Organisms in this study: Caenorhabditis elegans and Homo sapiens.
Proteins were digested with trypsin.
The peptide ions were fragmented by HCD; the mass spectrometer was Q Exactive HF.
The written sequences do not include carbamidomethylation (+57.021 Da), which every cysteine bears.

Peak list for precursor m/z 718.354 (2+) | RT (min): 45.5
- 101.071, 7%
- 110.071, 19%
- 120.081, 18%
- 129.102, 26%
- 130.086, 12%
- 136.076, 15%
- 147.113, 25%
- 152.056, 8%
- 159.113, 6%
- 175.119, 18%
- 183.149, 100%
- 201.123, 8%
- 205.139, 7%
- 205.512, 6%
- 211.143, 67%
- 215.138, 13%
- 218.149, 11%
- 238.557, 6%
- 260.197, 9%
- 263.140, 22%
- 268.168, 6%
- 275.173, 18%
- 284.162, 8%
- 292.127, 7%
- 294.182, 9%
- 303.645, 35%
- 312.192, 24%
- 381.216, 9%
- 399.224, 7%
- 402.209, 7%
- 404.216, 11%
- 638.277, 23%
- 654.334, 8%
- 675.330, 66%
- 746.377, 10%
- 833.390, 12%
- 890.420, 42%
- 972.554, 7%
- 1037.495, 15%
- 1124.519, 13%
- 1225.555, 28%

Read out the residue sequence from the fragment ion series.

Precursor m/z = 718.354, charge = 2+, neutral mass = 1434.693 Da.

Reading from the C-terminal end, the y series starts at water plus a proton (19.018):
y1 147.113: +128.095 = K
y2 218.149: +71.036 = A
y3 275.173: +57.024 = G
y4 404.216: +129.043 = E
y 675.330: +271.114 = a gap that fits D + R (order open)
y 746.377: +71.047 = A
y 833.390: +87.013 = S
y 890.420: +57.030 = G
y 1037.495: +147.075 = F
y 1124.519: +87.024 = S
y 1225.555: +101.036 = T
Spacing between the final y ion and MH+: 210.15 = a gap that fits L/I + P (order open)

b series, reading in from the N-terminus, initial value a proton (1.007):
b2 211.143: +210.136 = a gap that fits L/I + P (order open)
b3 312.192: +101.049 = T
b4 399.224: +87.032 = S

Reading, N- to C-terminus: <210.136>TSFGSA<271.114>EGAK (unresolved stretches are given as masses).

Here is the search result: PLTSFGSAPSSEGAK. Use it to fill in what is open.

- PL: calculated 210.137, observed 210.136
- PSS: calculated 271.117, observed 271.114
Total: 1434.699 Da calculated, 1434.693 Da from the precursor.

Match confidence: 0.99
Matched peaks: 147.113 -> y1, 218.149 -> y2, 275.173 -> y3, 404.216 -> y4, 675.330 -> y7, 746.377 -> y8, 833.390 -> y9, 890.420 -> y10, 1037.495 -> y11, 1124.519 -> y12, 1225.555 -> y13, 211.143 -> b2, 312.192 -> b3, 399.224 -> b4, 129.102 -> y1-H2O, 130.086 -> y1-NH3, 201.123 -> y2-NH3, 294.182 -> b3-H2O, 381.216 -> b4-H2O, 183.149 -> a2, 215.138 -> internal-LT, 292.127 -> internal-SFG, 120.081 -> imm(F)